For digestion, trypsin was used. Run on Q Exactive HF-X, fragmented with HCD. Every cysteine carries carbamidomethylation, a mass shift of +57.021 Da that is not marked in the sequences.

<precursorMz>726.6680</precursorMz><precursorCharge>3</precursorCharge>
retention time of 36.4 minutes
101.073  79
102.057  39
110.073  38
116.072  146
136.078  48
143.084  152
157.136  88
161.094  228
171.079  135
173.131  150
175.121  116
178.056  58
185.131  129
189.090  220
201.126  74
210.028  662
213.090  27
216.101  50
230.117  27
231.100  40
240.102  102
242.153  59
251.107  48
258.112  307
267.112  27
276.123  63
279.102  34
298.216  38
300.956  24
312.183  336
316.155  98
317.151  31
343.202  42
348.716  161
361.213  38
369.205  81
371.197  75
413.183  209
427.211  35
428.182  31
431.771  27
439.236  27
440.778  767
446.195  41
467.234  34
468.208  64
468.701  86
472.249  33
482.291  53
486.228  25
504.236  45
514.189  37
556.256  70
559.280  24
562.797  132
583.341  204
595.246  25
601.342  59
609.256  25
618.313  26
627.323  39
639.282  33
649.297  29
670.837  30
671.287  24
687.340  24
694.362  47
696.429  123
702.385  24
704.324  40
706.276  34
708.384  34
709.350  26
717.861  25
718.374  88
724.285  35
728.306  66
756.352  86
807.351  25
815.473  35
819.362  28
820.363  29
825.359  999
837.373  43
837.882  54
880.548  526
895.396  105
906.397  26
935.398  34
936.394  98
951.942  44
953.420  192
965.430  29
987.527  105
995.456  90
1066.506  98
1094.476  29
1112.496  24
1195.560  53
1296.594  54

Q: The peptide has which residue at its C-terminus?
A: R = arginine.

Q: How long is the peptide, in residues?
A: It contains 19 residues.

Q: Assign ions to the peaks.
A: {"y1 +R": 175.12, "y2 +H": 312.18, "y3 +D": 427.21, "y4 +E": 556.26, "y5 +D": 671.29, "y6 +G": 728.31, "y7 +P": 825.36, "y7^2": 413.18, "y8 +Q": 953.42, "y9 +I": 1066.51, "y10 +E": 1195.56, "y11 +T": 1296.59, "y13^2 +SQ": 756.35, "y14^2 +Y": 837.88, "y15^2 +D": 895.40, "y16^2 +I": 951.94, "y17^2 +S": 995.46, "b2 +ST": 189.09, "b3 +S": 276.12, "b5 +ID": 504.24, "b10": 1112.50, "y7-18": 807.35, "y8-17": 936.39, "y8-18^2": 468.21, "y8-17^2": 468.70, "y12-17^2": 704.32, "b2-18": 171.08, "b3-18": 258.11, "b4-18": 371.20, "b5-18": 486.23, "b6-18": 649.30, "b9-18": 965.43, "b10-18": 1094.48, "a2": 161.09, "internal SI-28": 173.13, "internal SI": 201.13, "internal TE-18": 213.09, "internal SQ": 216.10, "internal QT": 230.12, "internal TE": 231.10, "internal IQ": 242.15, "internal YS": 251.11, "internal DY": 279.10, "internal SID": 316.16, "internal SQT": 317.15, "internal SQTE": 446.20, "internal QTEI": 472.25, "internal PGDED": 514.19, "Imm-Q": 101.07, "Imm-E": 102.06, "Imm-H": 110.07, "Imm-Y": 136.08}

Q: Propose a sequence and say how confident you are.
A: STSIDYSQTEIQPGDEDHR, 99%

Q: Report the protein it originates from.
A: tRNA uridine 5-carboxymethylaminomethyl modification enzyme MnmG (trmF, A0A1D2KGJ1, Brochothrix thermosphacta), residues 209 to 227.

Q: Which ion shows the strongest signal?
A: m/z: 825.359 | Ion: y7 | Description: the last 7 residues (PGDEDHR), charge 1+